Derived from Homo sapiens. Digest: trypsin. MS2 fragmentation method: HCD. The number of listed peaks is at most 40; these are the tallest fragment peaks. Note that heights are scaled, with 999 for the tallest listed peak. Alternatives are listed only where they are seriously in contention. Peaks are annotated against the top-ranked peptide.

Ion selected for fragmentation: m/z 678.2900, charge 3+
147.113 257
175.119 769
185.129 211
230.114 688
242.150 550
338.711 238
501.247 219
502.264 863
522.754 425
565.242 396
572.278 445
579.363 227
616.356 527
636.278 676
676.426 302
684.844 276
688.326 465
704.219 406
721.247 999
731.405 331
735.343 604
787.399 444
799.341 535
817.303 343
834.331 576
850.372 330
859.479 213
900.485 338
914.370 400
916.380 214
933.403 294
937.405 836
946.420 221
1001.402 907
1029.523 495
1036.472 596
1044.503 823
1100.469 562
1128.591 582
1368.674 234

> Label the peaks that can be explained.
y1 175.119 | y4 565.242 | y5 636.278 | y6 799.341 | y7 914.370 | y8 1001.402 | y9 1100.469 | b6 721.247 | b7 834.331 | b8 933.403 | y5-CH4SO 572.278 | y6-CH4SO 735.343 | y7-CH4SO 850.372 | y8-CH4SO 937.405 | y9-CH4SO 1036.472 | b6-NH3 704.219 | b7-NH3 817.303 | b8-NH3 916.380

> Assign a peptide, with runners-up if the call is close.
TDM(ox)DNQIVVSDYAQM(ox)DR
Confidence: almost certain, 99%

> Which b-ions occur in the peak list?
b6, b7 and b8.

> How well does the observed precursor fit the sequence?
Computed m/z 678.2911, giving -1.6 ppm error.